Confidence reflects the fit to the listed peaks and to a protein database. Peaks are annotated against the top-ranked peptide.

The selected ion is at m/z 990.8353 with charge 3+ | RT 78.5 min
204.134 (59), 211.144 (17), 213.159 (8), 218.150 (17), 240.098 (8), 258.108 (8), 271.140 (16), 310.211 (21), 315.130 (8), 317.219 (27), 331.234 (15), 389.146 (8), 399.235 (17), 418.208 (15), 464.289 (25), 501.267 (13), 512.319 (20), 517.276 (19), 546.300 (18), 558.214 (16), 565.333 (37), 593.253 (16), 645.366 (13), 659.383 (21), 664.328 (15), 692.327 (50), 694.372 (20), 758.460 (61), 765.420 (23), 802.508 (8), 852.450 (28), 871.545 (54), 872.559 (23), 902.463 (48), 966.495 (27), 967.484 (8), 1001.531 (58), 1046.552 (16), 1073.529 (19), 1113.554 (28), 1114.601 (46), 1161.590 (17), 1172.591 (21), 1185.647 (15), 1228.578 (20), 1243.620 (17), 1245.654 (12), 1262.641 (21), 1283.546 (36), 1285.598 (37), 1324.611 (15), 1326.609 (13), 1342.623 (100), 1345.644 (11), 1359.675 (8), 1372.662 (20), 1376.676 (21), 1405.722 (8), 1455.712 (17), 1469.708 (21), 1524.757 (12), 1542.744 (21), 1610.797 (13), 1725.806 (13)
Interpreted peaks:
1342.623 y(13)
758.460 b(8)
204.134 y(2)
871.545 b(9)
1285.598 y(12)
565.333 y(5)
1113.554 y(10)
852.450 y(8)
317.219 y(3)
966.495 y(9)
464.289 y(4)
765.420 y(7)
659.383 b(7)
1542.744 y(15)
694.372 y(6)
1228.578 y(11)
512.319 b(6)
1455.712 y(14)
271.140 int. GGGV
1185.647 b(12)
418.208 y(8)-NH3(2+)
1324.611 y(13)-H2O
1524.757 y(15)-H2O
258.108 int. QE
315.130 int. GQE
213.159 int. VI
240.098 int. QE-H2O
Interpretation: IKGGGVFVIGQEQDSLGGDFNSAETFIGK
ID confidence: firm
Formula: C132H204N34O44 | Calculated monoisotopic mass: 2969.4771 Da | Share of listed intensity explained: 50% | Backbone bonds with an ion: 19 of 28 | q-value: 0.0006 | Organism: Dreissena polymorpha | Observed mass: 2969.484 Da | Termini: one end was not made by the enzyme

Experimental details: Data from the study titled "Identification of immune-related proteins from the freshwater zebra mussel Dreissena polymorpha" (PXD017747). The sample was taken from Dreissena polymorpha. Protease for the digest: trypsin. The measurements were made on Q Exactive HF.